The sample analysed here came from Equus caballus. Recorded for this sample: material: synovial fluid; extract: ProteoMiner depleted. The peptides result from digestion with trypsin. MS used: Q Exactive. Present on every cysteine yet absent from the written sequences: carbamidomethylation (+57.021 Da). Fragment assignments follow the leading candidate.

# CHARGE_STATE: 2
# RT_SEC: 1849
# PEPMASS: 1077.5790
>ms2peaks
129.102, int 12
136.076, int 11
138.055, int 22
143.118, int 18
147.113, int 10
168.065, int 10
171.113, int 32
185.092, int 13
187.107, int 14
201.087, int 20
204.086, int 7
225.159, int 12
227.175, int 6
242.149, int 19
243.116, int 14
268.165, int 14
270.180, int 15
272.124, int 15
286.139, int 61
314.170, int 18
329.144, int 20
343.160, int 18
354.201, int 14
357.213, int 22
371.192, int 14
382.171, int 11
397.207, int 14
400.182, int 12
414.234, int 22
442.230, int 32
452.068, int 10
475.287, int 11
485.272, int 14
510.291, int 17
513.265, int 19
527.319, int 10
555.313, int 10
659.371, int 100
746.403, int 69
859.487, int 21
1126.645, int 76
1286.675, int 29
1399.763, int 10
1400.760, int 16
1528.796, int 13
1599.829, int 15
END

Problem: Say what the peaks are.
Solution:
  147.113 y1 +K
  475.287 y4 +SQL
  659.371 y6 +PS
  746.403 y7 +S
  859.487 y8 +L
  1126.645 y11 +PGL
  1286.675 y12 +C
  1399.763 y13 +L
  1528.796 y14 +E
  1599.829 y15 +A
  171.113 b2 +LG
  286.139 b3 +D
  442.230 b5 +VG
  555.313 b6 +I
  129.102 y1-H2O
  143.118 a2
  414.234 a5
  527.319 a6
  185.092 int. SP
  201.087 int. AE
  227.175 int. LL
  242.149 int. QL
  268.165 int. PGL
  270.180 int. VGI
  272.124 int. GDV
  314.170 int. IAE
  329.144 int. GDVG
  371.192 int. GIAE
  400.182 int. PSSQ
  513.265 int. PSSQL
  1400.760 y13 M+1

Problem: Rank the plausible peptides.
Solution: LGDVGIAELCPGLLSPSSQLK, probability 0.99

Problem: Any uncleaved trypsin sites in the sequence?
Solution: Count: 0.

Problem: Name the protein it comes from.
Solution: Ribonuclease inhibitor (RNH1, A0A3Q2GW51), residues 461 to 481.

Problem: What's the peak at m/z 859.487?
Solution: m/z 859.487 is y8: the last 8 residues (LSPSSQLK), charge 1+.